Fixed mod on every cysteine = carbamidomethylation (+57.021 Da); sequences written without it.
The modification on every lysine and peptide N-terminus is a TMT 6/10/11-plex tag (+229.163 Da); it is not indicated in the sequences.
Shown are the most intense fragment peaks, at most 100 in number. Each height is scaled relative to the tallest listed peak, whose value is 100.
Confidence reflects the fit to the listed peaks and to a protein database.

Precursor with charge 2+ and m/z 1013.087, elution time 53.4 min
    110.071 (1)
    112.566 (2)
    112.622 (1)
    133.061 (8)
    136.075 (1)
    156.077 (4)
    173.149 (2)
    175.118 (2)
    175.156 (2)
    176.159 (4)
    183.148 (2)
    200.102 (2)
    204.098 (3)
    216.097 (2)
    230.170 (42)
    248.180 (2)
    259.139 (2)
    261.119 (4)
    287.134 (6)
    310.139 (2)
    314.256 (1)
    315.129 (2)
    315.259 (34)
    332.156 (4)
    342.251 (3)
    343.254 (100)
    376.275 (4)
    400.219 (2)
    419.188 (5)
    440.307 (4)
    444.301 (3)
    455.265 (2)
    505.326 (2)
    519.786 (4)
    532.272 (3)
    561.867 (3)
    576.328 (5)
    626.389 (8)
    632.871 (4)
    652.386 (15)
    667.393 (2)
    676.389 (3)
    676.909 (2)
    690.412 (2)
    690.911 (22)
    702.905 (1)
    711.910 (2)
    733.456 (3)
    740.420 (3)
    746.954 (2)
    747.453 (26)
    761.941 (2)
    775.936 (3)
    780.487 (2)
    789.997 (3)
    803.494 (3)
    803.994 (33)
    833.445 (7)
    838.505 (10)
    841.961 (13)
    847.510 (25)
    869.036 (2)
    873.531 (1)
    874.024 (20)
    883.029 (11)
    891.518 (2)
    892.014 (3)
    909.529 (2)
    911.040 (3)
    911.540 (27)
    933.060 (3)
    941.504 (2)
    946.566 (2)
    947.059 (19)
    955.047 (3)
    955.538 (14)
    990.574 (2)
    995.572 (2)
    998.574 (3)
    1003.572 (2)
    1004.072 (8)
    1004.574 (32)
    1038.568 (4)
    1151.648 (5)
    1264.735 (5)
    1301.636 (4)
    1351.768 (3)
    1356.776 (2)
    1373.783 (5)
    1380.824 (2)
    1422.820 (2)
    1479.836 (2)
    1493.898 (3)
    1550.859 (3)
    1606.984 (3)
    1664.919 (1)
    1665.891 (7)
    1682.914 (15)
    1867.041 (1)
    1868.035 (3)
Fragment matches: 133.061: y1 | 204.098: y2 | 261.119: y3 | 332.156: y4 | 419.188: y5 | 532.272: y6 | 1373.783: y11 | 1682.914: y14 | 841.961: y14++ | 343.254: b1 | 440.307: b2 | 652.386: b4 | 626.389: b7++ | 1380.824: b8 | 690.911: b8++ | 1493.898: b9 | 747.453: b9++ | 1606.984: b10 | 803.994: b10++ | 847.510: b11++ | 883.029: b12++ | 911.540: b13++ | 947.059: b14++ | 315.129: y4-NH3 | 1664.919: y14-H2O | 1665.891: y14-NH3 | 833.445: y14-NH3++ | 838.505: b11-H2O++ | 874.024: b12-H2O++ | 315.259: a1 | 1004.072: precursor-H2O++ | 1004.574: precursor-NH3++ | 200.102: internal AGA | 216.097: internal SAG | 287.134: internal SAGA | 310.139: internal PPD | 667.393: internal PPDK | 780.487: internal PPDKI | 909.529: internal PPDKIE | 230.170: tag ion
Likeliest peptide: LPPDKIEEILSAGAN
Posterior probability: 99%
Molecular formula: C85[13C]8H155N19[15N]2O28
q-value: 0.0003
Source protein: NYN domain-containing protein (DQK91_09150, A0A6P1ZKG8)
Residues: 154-168
Species: Oceanidesulfovibrio marinus
Precursor neutral mass: 2024.159 Da
Peptide ends: one end was not made by the enzyme

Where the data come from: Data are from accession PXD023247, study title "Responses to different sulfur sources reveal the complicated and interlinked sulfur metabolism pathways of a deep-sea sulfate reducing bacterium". Sample organism: Oceanidesulfovibrio marinus. Conditions of this sample: run type: fraction series; strain: CS1; material: cells. The peptides come from proteins digested with trypsin. Mass spectrometer: Q Exactive Plus. Fragmentation method: HCD.